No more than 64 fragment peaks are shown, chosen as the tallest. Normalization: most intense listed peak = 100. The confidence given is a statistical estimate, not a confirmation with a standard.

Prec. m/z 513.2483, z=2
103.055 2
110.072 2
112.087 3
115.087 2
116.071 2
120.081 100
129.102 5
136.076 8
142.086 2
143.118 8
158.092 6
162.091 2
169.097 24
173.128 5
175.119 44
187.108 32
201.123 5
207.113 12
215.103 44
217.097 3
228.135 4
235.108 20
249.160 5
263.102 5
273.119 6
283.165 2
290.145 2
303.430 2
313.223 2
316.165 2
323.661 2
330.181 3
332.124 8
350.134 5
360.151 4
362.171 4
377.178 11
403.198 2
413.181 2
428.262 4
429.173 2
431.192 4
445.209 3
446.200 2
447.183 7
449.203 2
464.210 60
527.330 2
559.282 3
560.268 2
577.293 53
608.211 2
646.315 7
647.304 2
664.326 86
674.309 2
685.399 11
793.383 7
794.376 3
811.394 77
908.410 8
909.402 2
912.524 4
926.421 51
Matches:
- VDFSLSSDR, 99%
PTMs: none | Chemical formula: C43H68N12O17 | Calculated mass: 1024.4825 Da | Precursor error: -0.5 ppm | Explained intensity: 86% | Measured neutral mass: 1024.482 Da | Residues whose order the peaks leave open: none
Labelled peaks: 112.09 [immonium R-NH3]; 120.08 [immonium F]; 158.09 [y1-NH3]; 173.13 [int SL-CO]; 175.12 [y1]; 187.11 [a2]; 201.12 [int SL]; 207.11 [int FS-CO]; 215.10 [b2]; 217.10 [int FS-H2O]; 235.11 [int FS]; 263.10 [int DF]; 273.12 [y2-NH3]; 290.15 [y2]; 323.66 [y6-H2O 2+]; 332.12 [int DFS-H2O]; 350.13 [int DFS]; 360.15 [y3-NH3]; 362.17 [b3]; 377.18 [y3]; 431.19 [b4-H2O]; 446.20 [y4-H2O]; 447.18 [y4-NH3]; 449.20 [b4]; 464.21 [y4]; 559.28 [y5-H2O]; 560.27 [y5-NH3]; 577.29 [y5]; 646.32 [y6-H2O]; 647.30 [y6-NH3]; 664.33 [y6]; 793.38 [y7-H2O]; 811.39 [y7]; 908.41 [y8-H2O]; 909.40 [y8-NH3]; 926.42 [y8]

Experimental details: Protease for the digest: trypsin. Run on Q Exactive HF-X.